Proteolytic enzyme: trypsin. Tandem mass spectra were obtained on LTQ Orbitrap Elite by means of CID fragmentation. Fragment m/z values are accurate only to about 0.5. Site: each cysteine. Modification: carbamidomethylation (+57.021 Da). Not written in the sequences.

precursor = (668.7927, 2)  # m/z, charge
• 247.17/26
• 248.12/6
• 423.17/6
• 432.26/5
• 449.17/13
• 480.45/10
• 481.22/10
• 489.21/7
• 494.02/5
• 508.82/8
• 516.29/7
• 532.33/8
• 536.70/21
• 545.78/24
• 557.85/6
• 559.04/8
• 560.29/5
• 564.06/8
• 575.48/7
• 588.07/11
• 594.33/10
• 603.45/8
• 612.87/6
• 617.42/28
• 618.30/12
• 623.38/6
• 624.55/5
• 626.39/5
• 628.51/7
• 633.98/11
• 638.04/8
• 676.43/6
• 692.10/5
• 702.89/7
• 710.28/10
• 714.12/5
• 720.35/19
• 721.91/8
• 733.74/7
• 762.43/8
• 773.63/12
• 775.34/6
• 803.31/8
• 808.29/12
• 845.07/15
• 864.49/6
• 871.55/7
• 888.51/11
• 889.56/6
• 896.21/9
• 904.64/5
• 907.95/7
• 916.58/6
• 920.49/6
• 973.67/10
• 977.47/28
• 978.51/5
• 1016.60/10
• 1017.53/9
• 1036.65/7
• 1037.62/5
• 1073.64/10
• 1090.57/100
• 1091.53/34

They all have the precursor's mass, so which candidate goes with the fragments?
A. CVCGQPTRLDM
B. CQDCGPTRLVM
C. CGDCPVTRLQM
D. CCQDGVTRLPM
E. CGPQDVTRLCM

CCQDGVTRLPM, option D. Count the b and y ions that match: 4 for A, 3 for B, 3 for C, 15 for D and 4 for E.

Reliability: 0.99
Peak labels:
247.17  y2
432.26  b3-NH3
449.17  b3
508.82  y9²⁺
516.29  y4
545.78  b9²⁺
594.33  b10²⁺
617.42  y5
618.30  y5 iso1
720.35  b6
773.63  y7
803.31  b7-H2O
871.55  y8-NH3
888.51  y8
889.56  y8 iso1
977.47  b8
978.51  b8 iso1
1016.60  y9
1090.57  b9
1091.53  b9 iso1